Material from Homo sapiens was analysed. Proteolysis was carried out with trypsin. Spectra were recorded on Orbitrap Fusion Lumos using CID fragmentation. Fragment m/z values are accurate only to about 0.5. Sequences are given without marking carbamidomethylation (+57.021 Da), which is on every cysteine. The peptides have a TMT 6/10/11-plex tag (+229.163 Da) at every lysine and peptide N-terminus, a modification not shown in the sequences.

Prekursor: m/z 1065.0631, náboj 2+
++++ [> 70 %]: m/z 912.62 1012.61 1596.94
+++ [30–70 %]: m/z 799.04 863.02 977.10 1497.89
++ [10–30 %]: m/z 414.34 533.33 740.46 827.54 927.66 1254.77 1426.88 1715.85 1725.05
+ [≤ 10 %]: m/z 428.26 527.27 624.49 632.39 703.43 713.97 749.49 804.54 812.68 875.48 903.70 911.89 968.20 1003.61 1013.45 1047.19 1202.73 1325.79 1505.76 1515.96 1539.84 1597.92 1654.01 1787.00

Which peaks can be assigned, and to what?
b2 414.34; y6 533.33; b4 624.49; y7 632.39; y8 703.43; y9 804.54; b6 812.68; y10 875.48; b7 927.66; y13 1202.73; b10 1254.77; b11 1325.79; b12 1426.88; b13 1497.89; y16 1505.76; b14 1596.94; b14 isotope 1597.92; b15 1654.01; y18 1715.85; b16 1725.05; y19 1787.00

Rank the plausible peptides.
LAPITSDPTEATAVGAVEAS
Assignment confidence: secure

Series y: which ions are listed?
y6, y7, y8, y9, y10, y13, y16, y18 and y19.